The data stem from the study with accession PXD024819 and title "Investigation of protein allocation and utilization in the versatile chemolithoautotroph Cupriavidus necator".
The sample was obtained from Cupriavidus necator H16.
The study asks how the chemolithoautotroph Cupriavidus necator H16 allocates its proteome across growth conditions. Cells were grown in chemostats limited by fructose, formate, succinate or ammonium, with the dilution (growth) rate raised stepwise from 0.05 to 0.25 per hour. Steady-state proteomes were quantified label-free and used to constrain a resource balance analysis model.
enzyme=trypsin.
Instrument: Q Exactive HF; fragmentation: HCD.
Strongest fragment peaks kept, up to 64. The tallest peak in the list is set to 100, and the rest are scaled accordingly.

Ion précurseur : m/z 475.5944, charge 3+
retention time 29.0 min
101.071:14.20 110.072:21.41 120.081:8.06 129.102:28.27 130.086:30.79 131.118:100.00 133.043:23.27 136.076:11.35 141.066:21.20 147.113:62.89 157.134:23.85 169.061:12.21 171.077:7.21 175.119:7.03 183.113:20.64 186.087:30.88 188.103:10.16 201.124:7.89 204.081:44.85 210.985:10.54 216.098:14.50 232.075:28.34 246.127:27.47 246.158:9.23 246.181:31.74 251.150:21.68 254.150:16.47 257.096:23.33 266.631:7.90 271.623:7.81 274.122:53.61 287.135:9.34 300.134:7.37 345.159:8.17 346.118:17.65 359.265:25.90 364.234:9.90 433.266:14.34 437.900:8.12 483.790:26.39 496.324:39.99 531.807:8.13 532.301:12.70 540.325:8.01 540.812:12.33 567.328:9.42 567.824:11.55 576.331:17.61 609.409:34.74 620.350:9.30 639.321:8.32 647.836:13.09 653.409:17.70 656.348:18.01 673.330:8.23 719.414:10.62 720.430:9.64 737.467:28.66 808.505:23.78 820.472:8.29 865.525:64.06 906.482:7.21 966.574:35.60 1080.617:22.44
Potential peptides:
* LC[+57.0215]ANTGAQLHLVK (confident)
Mods: carbamidomethylation on C2
Calculated monoisotopic mass: 1423.7606 Da
Precursor mass error: +0.6 ppm
From protein: tRNA (cytidine(34)-2'-O)-methyltransferase (trmL, Q0KET2)
Position in protein: 21-33
Protein's organism: Cupriavidus necator
Observed mass: 1423.761 Da
Order not shown by the fragments: none
Fragment ions:
ion	m/z
imm(Q)	101.07
imm(H)	110.07
y1-H2O	129.10
y1-NH3	130.09
imm(C(cam))	133.04
y1	147.11
int. AN	186.09
int. NT-CO	188.10
int. C[+57.0215]A-CO	204.08
int. NT	216.10
int. C[+57.0215]A	232.08
a2	246.13
y2	246.18
int. LH	251.15
b2	274.12
int. ANT	287.14
b3	345.16
int. C[+57.0215]AN	346.12
y3	359.27
int. LHL	364.23
y8 2+	433.27
y12 3+	437.90
y9 2+	483.79
y4	496.32
y10-H2O 2+	531.81
y10-NH3 2+	532.30
y10 2+	540.81
y11-H2O 2+	567.33
y11-H2O 2+ isotope	567.82
y11 2+	576.33
y5	609.41
y12-NH3 2+	647.84
y12 2+	656.35
y6	737.47
y7	808.51
y8	865.53
y9	966.57
y10	1080.62